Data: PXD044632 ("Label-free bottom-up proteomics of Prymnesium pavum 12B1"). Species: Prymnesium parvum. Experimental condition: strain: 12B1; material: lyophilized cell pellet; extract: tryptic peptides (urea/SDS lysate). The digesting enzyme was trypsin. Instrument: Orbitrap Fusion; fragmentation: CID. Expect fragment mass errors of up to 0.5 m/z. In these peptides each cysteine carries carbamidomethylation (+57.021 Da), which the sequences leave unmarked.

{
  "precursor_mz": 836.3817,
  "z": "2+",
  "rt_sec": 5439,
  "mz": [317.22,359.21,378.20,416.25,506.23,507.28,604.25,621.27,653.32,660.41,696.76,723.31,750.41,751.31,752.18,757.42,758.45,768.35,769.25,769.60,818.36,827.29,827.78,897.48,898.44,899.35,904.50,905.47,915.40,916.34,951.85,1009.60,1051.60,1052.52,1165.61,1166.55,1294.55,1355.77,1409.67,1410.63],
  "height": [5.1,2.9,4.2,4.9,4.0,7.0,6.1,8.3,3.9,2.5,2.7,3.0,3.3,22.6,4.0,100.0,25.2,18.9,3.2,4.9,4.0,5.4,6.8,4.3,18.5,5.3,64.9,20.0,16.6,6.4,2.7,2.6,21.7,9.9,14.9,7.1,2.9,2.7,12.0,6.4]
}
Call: YVDENFFPDEVAAR
Confidence in the match: 99%
Other possibilities: none close
Mods: none
Formula: C76H106N18O25
Error: -5.3 ppm
Intensity explained: 91%
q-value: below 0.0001
Source protein: Uncharacterized protein (AB1Y20_004969, A0AB34J568)
Location: 52-65
Species: Prymnesium parvum
Neutral mass: 1670.749 Da
Peak labels: 317.22 is y3 | 416.25 is y4 | 660.41 is y6 | 757.42 is y7 | 904.50 is y8 | 1051.60 is y9 | 1165.61 is y10 | 1294.55 is y11 | 1409.67 is y12 | 378.20 is b3 | 507.28 is b4 | 621.27 is b5 | 768.35 is b6 | 915.40 is b7 | 1355.77 is b11 | 604.25 is b5-NH3 | 750.41 is b6-H2O | 751.31 is b6-NH3 | 897.48 is b7-H2O | 898.44 is b7-NH3 | 752.18 is b6-NH3 isotope | 758.45 is y7 isotope | 769.25 is b6 isotope | 899.35 is b7-NH3 isotope | 905.47 is y8 isotope | 916.34 is b7 isotope | 1052.52 is y9 isotope | 1166.55 is y10 isotope | 1410.63 is y12 isotope